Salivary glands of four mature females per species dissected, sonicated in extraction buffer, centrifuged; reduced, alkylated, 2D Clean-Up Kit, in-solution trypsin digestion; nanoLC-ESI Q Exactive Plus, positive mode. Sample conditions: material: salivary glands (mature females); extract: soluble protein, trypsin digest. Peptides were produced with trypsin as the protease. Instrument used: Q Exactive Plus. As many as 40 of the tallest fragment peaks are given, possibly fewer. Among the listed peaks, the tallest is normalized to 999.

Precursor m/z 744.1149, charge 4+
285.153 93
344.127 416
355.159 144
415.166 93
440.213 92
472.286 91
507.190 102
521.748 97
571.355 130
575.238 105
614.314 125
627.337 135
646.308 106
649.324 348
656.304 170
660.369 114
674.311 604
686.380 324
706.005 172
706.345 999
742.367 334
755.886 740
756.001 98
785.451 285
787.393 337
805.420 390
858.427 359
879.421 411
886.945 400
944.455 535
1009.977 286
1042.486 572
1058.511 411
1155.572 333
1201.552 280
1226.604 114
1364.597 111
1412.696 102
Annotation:
* 285.15 = internal VNA
* 344.13 = internal PMD
* 355.16 = b4
* 440.21 = y7++
* 507.19 = internal PMDY
* 521.75 = y8++
* 575.24 = b6
* 627.34 = y5
* 649.32 = y11++
* 656.30 = b7-H2O
* 674.31 = b7
* 706.01 = y18+++
* 706.35 = y12++
* 742.37 = y6
* 755.89 = y13++
* 787.39 = b8
* 805.42 = y14++
* 858.43 = b9
* 879.42 = y7
* 886.95 = y15++
* 944.46 = y16++
* 1009.98 = y17++
* 1042.49 = y8
* 1058.51 = y18++
* 1155.57 = y9
* 1201.55 = b12
* 1226.60 = y10
* 1364.60 = b13
Candidates:
1) GPEAYGVIAPMDYVVNAAIYHDIAHMR	99%
Modified residues: none; Share of listed intensity explained: 86%; Backbone bonds with an ion: 18 of 26